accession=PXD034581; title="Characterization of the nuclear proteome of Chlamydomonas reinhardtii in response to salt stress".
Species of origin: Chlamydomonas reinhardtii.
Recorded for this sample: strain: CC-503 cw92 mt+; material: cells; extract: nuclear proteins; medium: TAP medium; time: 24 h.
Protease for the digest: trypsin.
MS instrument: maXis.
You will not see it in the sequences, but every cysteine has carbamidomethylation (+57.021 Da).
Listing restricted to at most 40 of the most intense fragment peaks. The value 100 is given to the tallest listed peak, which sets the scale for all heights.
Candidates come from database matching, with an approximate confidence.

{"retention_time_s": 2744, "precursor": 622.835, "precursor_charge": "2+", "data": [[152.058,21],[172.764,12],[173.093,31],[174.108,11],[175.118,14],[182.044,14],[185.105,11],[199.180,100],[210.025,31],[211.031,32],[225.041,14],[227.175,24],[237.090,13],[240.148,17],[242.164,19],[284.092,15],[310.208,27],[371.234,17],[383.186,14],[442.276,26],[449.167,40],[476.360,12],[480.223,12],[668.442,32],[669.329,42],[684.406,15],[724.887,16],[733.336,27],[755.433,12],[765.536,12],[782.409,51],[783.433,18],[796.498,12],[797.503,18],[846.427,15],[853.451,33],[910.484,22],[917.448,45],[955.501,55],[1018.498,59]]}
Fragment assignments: y2 = 237.090, y4 = 449.167, y6 = 733.336, y7 = 846.427, y8 = 917.448, y9 = 1018.498, b2 = 227.175, b6 = 668.442, b7 = 796.498, y2-CH4SO = 173.093, y6-CH4SO = 669.329, y8-CH4SO = 853.451, b3-H2O = 310.208, a2 = 199.180, internal-TAIR = 442.276
Candidates, best first:
1. LITAIRQPDM(+15.99)A, probability 99%
Theoretical neutral mass: 1243.6595 Da | Explained intensity: 52% | Bonds covered: 7 of 10 | Protein match: Phosphofructokinase domain-containing protein (CHLRE_06g262900v5, A8HX70) | Species: Chlamydomonas reinhardtii | Observed mass: 1243.655 Da | Residues the ladder does not order: P8-D9, M10-A11